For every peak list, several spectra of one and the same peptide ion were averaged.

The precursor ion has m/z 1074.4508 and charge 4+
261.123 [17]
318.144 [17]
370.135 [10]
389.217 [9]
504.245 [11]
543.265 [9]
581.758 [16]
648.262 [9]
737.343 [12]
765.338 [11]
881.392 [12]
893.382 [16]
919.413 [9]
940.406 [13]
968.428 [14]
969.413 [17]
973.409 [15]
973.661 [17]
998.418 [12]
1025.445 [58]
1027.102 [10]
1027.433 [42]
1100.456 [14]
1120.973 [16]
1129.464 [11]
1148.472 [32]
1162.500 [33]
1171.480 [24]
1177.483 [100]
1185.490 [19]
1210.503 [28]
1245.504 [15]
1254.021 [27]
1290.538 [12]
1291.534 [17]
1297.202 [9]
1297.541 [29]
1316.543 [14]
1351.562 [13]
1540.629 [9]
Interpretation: SSSSGPYVSGSGYSSGFGHHESSSGHSSGYTQHGSGSGHSSGHR
Estimated probability: 90%
Close rivals: none
Modified residues: none | Formula: C175H248N60O69 | Monoisotopic mass: 4293.7742 Da | Matched intensity: 70% | Bonds covered: 17 of 43 | Residues whose order the peaks leave open: S1-G5, P6-Y7, G12-Y13, S14-H19, S22-H26, S27-Q32, G36-S37, G38-H39, S40-R44
Ion assignments: 543.265 [y5], 737.343 [y7], 881.392 [y9], 968.428 [y10], 1025.445 [y11], 1162.500 [y12], 581.758 [y12^2], 893.382 [y18^2], 1120.973 [y23^2], 1185.490 [y24^2], 1254.021 [y25^2], 1027.102 [y31^3], 1100.456 [y33^3], 1129.464 [y34^3], 1148.472 [y35^3], 1177.483 [y36^3], 1210.503 [y37^3], 1297.202 [y39^3], 765.338 [b8], 1245.504 [y25-NH3^2], 648.262 [b7-H2O], 261.123 [PY internal], 318.144 [GPY internal], 504.245 [PYVSG internal], 1297.541 [y39^3 iso1]

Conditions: The sample under study is from Homo sapiens. Fragmentation: HCD.